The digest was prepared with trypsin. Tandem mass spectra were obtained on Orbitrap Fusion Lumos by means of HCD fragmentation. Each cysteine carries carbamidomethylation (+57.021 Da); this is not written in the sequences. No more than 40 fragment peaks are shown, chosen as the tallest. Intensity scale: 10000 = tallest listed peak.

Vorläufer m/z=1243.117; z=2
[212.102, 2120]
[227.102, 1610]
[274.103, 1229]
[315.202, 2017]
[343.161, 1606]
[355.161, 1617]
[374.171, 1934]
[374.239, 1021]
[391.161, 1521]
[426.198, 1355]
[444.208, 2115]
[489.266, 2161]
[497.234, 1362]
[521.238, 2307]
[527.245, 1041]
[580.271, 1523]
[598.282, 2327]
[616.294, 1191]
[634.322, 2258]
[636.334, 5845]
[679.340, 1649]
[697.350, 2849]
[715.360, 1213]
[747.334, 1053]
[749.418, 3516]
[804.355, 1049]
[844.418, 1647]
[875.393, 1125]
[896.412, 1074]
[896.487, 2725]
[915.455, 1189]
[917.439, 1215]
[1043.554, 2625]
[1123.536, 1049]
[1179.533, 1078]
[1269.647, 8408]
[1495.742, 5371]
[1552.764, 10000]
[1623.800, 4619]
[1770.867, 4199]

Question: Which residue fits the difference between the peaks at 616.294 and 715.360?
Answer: The spacing of 99.066 matches valine (V), whose residue mass is 99.068.

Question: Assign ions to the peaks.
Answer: 374.239 -> y3 +QVK, 489.266 -> y4 +D, 636.334 -> y5 +F, 749.418 -> y6 +I, 896.487 -> y7 +F, 1043.554 -> y8 +F, 1269.647 -> y10 +PE, 1495.742 -> y12 +PE, 1552.764 -> y13 +G, 1623.800 -> y14 +A, 1770.867 -> y15 +F, 616.294 -> b7, 715.360 -> b8 +V, 212.102 -> b3-H2O, 497.234 -> b6-H2O, 598.282 -> b7-H2O, 697.350 -> b8-H2O, 844.418 -> b9-H2O, 915.455 -> b10-H2O, 227.102 -> int. PE, 274.103 -> int. GDT, 343.161 -> int. DQV, 355.161 -> int. AGPE, 374.171 -> int. PEF, 391.161 -> int. FDQ, 521.238 -> int. PEFF, 634.322 -> int. PEFFI, 747.334 -> int. PEPEFF

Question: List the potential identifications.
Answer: ATGIGDTVFAGPEPEFFIFDQVK - 0.99

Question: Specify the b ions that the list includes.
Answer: b7 and b8.

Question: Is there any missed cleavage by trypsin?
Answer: Count: 0.